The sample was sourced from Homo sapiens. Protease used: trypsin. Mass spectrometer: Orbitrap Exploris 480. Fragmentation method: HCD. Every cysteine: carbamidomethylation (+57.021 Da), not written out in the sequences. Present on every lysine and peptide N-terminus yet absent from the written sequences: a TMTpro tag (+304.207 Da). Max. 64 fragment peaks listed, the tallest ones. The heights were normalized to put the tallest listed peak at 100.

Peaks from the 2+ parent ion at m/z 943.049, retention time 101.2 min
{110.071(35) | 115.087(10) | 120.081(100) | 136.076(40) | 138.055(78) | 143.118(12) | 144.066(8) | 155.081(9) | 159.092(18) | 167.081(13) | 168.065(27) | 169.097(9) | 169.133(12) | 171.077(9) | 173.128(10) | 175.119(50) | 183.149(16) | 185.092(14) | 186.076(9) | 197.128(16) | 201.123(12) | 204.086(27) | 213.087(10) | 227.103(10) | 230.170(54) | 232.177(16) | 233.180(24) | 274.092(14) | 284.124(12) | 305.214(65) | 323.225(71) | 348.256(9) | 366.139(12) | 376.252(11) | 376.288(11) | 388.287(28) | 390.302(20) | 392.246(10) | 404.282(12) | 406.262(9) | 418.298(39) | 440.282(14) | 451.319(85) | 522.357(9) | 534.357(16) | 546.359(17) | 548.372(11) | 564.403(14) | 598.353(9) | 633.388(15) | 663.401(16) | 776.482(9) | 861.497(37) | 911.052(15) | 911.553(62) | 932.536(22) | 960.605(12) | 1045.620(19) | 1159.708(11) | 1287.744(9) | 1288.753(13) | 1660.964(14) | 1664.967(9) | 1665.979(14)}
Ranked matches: {"LQSLDALLEM(ox)K": "99%"}
PTMs: oxidation on M10 | Chemical formula: C71[13C]14H147N15[15N]4O25S | Matched intensity: 29% | Cleavages seen: 8 of 10 | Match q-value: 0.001 | Protein's organism: Homo sapiens | Residues whose order the peaks leave open: L4-D5, L8-E9
Assignments: 451.319 y1; 598.353 y2; 418.298 b1; 546.359 b2; 633.388 b3; 861.497 b5; 932.536 b6; 1045.620 b7; 1287.744 b9; 534.357 y2-CH4SO; 663.401 y3-CH4SO; 776.482 y4-CH4SO; 960.605 y6-CH4SO; 390.302 a1; 911.052 parent-CH4SO^2+; 305.214 whole tag; 1288.753 b9 isotope